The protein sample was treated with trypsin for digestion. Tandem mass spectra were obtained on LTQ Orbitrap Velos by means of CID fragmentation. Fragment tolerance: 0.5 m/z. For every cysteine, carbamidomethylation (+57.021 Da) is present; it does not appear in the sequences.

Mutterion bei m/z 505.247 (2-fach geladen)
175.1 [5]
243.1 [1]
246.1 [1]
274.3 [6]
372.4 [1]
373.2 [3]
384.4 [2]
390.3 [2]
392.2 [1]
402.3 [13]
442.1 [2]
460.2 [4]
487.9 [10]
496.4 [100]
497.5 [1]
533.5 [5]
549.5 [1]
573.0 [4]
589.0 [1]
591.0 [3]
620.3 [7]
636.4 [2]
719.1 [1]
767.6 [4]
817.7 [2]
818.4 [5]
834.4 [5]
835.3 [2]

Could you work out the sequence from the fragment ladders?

Precursor m/z 505.247, charge 2+, neutral mass 1008.479 Da.

y series, C-terminal end first, starting from the mass of water plus a proton (19.018):
y1 175.1: +156.1 = R
y2 274.3: +99.2 = V
y3 402.3: +128.0 = K/Q
y4 533.5: +131.2 = M
y5 620.3: +86.8 = S
y6 767.6: +147.3 = F
Going from the last y ion to the whole peptide (MH+): 241.9 = possibly E + L/I, or K/Q + N (order not shown)

These singly charged ions give only part of the sequence: <gap 241.9>FSM(K/Q)VR.

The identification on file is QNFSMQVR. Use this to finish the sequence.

Gap 241.9 -> QN (242.102)
Peptide mass: 1008.481 Da (calculated).

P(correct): 0.99
Fragment ions:
175.1	y1
274.3	y2
373.2	b3-NH3
390.3	b3
402.3	y3
460.2	b4-NH3
496.4	p-H2O++
533.5	y4
620.3	y5
767.6	y6
818.4	b7-NH3